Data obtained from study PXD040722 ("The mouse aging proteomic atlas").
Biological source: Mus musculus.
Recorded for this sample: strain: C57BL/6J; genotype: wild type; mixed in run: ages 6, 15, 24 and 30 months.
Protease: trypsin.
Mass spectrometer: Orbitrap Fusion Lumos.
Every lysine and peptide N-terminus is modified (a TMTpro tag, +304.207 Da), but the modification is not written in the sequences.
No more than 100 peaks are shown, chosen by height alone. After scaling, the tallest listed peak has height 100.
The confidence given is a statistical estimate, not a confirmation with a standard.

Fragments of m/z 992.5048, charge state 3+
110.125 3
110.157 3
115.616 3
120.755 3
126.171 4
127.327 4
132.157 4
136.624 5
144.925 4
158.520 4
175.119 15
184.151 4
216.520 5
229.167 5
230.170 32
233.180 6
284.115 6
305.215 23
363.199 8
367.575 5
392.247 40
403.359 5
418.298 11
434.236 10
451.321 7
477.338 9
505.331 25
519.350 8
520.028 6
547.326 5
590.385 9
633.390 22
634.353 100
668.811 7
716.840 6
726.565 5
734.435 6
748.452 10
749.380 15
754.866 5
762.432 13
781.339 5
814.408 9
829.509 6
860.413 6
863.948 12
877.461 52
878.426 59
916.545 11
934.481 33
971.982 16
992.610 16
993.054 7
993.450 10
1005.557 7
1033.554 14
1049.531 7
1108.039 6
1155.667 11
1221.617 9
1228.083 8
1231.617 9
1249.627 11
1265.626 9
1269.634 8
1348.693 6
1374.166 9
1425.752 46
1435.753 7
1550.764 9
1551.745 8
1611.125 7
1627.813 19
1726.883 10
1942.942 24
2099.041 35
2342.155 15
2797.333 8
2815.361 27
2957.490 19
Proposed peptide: SIQEDGVSEVSDKDEDSLASTR
Confidence: 0.99
Formula: C110[13C]14H205N29[15N]4O50
Precursor mass error: +2.1 ppm
Matched intensity: 65%
Taxon: Mus musculus
Explained peaks:
634.353  y6
878.426  y8
877.461  b5
1425.752  y10
392.247  b1
2099.041  y17
934.481  b6
505.331  b2
1942.942  y15
305.215  intact tag
633.390  b3
1627.813  y12
971.982  y15++
2342.155  b16
749.380  y7
175.119  y1
1033.554  b7
762.432  b4
863.948  y13++
1249.627  b9
1726.883  y13
434.236  y4
1550.764  b12
477.338  a2
1231.617  b9-H2O
814.408  y12++
363.199  y3
1005.557  a7
860.413  y8-H2O
1348.693  b10
734.435  a4
547.326  y5